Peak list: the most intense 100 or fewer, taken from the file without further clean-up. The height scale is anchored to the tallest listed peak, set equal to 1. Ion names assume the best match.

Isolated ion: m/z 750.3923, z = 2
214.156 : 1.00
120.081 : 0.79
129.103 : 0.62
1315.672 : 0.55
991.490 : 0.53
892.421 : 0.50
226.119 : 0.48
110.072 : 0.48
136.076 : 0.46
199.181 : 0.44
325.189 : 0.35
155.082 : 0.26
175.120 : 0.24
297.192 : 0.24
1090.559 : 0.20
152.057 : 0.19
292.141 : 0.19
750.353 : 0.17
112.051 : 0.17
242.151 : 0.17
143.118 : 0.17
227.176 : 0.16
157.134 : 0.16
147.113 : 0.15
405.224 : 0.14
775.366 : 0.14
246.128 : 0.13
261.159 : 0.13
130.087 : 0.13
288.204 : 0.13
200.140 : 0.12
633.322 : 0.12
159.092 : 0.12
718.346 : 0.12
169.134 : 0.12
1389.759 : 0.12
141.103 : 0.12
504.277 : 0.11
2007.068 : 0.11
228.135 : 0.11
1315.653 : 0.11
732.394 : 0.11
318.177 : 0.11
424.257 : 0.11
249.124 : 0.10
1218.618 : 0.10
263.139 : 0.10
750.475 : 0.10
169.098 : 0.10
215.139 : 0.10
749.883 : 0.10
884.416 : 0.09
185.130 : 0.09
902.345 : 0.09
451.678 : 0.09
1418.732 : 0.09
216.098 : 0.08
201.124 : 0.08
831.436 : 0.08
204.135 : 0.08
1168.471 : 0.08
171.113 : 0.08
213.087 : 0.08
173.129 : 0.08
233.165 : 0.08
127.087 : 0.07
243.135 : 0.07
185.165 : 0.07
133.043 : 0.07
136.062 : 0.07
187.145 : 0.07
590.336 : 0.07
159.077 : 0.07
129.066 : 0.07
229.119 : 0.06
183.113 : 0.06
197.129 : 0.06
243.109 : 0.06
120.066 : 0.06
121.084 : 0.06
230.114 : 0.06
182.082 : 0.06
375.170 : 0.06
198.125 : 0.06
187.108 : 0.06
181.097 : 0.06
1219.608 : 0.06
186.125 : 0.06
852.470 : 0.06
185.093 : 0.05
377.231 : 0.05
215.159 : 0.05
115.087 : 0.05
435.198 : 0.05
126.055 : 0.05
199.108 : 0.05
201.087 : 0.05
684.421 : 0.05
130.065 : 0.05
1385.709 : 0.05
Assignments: y(1) = 175.12, y(2) = 288.20, y(4) = 504.28, y(5) = 633.32, y(6) = 732.39, y(7) = 892.42, y(8) = 991.49, y(9) = 1090.56, y(11) = 1218.62, y(12) = 1315.67, b(2) = 185.13, a(2) = 157.13, imm. C(cam) = 133.04
Call: IAPGAVVC(+57.02)VESEIR
Confidence: very likely
Not ruled out: none
PTMs: carbamidomethylation on C8
Chemical formula: C64H110N18O21S
Bond coverage: 10 of 13
Observed mass: 1498.770 Da
Stretches of unproven order: I1-A2, G4-A5, S11-E12

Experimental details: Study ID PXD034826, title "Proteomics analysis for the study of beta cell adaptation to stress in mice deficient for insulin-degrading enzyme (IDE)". The origin of the sample is Mus musculus. Recorded for this sample: strain: NOD; material: pancreatic islets. Peptides were generated by digestion with trypsin. Spectra from timsTOF. The software merged each recognised isotope cluster into one peak at charge 1.